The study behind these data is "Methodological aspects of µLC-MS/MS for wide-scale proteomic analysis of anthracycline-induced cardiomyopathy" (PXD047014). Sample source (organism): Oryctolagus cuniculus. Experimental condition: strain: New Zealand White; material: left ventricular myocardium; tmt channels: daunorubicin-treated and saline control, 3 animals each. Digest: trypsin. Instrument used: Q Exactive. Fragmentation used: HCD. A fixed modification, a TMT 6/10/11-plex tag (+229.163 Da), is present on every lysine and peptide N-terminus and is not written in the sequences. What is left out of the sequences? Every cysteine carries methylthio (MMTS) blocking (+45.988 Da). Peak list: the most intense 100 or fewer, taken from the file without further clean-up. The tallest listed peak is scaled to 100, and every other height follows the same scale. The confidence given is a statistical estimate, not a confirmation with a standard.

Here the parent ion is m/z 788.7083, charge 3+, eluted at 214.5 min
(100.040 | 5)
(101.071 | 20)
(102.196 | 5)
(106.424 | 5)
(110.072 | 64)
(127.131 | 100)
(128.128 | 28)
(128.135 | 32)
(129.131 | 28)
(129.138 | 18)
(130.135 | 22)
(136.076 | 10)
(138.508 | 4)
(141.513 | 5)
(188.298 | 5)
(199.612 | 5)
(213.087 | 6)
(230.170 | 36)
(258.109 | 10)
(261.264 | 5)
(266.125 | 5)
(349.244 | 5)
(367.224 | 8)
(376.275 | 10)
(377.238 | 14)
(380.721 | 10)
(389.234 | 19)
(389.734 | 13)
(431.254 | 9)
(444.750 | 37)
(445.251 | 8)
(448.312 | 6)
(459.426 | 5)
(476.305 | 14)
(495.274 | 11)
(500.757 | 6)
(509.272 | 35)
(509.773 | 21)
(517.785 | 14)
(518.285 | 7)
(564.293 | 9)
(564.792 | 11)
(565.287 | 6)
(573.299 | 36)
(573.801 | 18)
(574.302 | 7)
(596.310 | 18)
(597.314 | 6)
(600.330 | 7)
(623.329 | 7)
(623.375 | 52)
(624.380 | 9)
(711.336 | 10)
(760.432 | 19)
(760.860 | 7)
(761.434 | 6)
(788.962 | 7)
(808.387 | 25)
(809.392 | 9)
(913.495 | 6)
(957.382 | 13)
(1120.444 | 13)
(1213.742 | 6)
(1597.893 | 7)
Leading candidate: FVFHQEQVYCPDCAK (0.99)
PTMs: only the fixed ones
Calculated mass: 2363.0977 Da
Bond coverage: 13 of 14
Source protein: Four and a half LIM domains protein 1 (FHL1, G1U6H6)
Organism: Oryctolagus cuniculus
Precursor neutral mass: 2363.103 Da
Residues whose order the peaks leave open: C13-A14
Fragment assignments: tag reporter 127.13; imm(H) 110.07; b3+ 623.38; b5++ 444.75; b7++ 573.30; cleaved tag 230.17; b6++ 509.27; tag reporter 128.14; tag reporter 128.13; tag reporter 129.13; y5+ 808.39; tag reporter 130.14; b6++ 13C 509.77; imm(Q) 101.07; b4+ 760.43; tag reporter 129.14; y3+ 596.31; b7++ 13C 573.80; b1+ 377.24; b2+ 476.31; y7+ 1120.44; y6+ 957.38; b7-NH3++ 564.79; internal-QE 258.11; b4++ 380.72; y4+ 711.34; y1+ 376.28; imm(Y) 136.08; b3+ 13C 624.38; b7-H2O++ 564.29; y5+ 13C 809.39; b5++ 13C 445.25; b7++ 13C2 574.30; a2+ 448.31; b4+ 13C 761.43; y3+ 13C 597.31; internal-PD 213.09; b6-NH3++ 500.76; a1+ 349.24; internal-HQ 266.13